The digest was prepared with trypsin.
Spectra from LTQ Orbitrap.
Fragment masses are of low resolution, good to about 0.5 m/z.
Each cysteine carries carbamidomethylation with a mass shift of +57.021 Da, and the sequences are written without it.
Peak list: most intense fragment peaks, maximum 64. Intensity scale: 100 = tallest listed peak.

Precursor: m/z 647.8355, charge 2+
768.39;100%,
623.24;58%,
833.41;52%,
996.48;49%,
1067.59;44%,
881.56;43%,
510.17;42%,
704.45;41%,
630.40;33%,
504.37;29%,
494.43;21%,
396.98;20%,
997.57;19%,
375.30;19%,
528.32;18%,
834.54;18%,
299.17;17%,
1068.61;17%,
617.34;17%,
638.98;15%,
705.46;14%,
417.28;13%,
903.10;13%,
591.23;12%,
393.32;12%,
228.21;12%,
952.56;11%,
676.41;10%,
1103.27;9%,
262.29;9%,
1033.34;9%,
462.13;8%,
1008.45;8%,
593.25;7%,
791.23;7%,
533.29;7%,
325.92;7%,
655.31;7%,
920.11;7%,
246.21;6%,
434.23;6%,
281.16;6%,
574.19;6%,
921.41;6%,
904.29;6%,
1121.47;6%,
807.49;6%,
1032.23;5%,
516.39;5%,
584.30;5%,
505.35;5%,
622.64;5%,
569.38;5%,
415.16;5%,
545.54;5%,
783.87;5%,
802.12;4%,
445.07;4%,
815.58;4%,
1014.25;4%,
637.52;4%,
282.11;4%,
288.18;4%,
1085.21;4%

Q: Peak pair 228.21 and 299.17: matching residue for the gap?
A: Gap: 70.96 | Match: alanine (A) | Residue mass: 71.04

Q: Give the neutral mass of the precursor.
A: Take the m/z, subtract 1.00728, multiply what remains by 2, and you get 1293.656 Da.

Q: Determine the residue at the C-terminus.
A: Arginine, symbol R.

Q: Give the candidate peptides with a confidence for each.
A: LNAYESLELSR (prob. 0.99)

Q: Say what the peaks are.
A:
* 833.41 = y7
* 996.48 = y8
* 1067.59 = y9
* 704.45 = y6
* 504.37 = y4
* 997.57 = y8 M+1
* 375.30 = y3
* 834.54 = y7 M+1
* 299.17 = b3
* 1068.61 = y9 M+1
* 617.34 = y5
* 638.98 = prec-H2O++
* 705.46 = y6 M+1
* 417.28 = y7++
* 591.23 = b5
* 228.21 = b2
* 262.29 = y2
* 462.13 = b4
* 434.23 = a4
* 281.16 = b3-H2O
* 574.19 = b5-NH3
* 505.35 = y4 M+1
* 445.07 = b4-NH3

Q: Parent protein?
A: Clathrin heavy chain 2 (Os12g0104800, Q2QYW2), residues 440 to 450 (not unique: other genes encoding it, 5).